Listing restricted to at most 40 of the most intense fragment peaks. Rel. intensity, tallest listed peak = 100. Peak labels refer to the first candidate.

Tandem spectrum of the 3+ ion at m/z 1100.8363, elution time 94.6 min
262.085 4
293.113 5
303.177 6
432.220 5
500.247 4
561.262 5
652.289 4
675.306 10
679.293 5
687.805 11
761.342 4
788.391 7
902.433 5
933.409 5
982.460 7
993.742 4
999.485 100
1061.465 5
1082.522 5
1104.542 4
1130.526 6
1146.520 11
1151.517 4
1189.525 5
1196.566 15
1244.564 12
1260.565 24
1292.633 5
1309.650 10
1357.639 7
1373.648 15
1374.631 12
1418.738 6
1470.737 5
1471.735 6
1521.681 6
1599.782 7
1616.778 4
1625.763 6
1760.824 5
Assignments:
262.085  int NM(+15.99)
293.113  int YE
303.177  y2
432.220  y3
500.247  y8++
561.262  y4
652.289  b11++
675.306  y5
679.293  b12-NH3++
687.805  b12++
761.342  b13++
788.391  y6
902.433  y7
933.409  b8
982.460  y8-NH3
999.485  y8
1061.465  b9
1082.522  y9-CH4SO
1146.520  y9
1189.525  b10
1196.566  y10-CH4SO
1260.565  y10
1309.650  y11-CH4SO
1373.648  y11
1521.681  b13
1760.824  y14-H2O
Possible identities:
- ADNNFNKEQQNAFYEILNM(+15.99)PNLNEEQR picked at isotope +1 | 85%
Molecular formula: C140H211N41O50S | Explained intensity: 77% | Backbone bonds with an ion: 16 of 26 | From protein: Immunoglobulin G-binding protein A (spa, P38507) | Residues: 154-180 | Precursor neutral mass: 3299.487 Da (M+1 peak) | Order taken from the database: A1-E8, Y14-I16, Q26-R27

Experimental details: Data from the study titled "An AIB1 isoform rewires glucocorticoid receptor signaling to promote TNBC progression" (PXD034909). Sample source (organism): Homo sapiens. Experimental condition: strain: HEK-293T; material: cells; genotype: transient overexpression of murine AIB1 exon 5 skipped isoform (AIB1∆5); time: 24 h after transfection; treatment: pull-down with anti-AIB1 antibody; extract: AIB1 immunoprecipitate. The protease used was trypsin. Peptides were fragmented with HCD and the spectra were recorded on Orbitrap Fusion Lumos.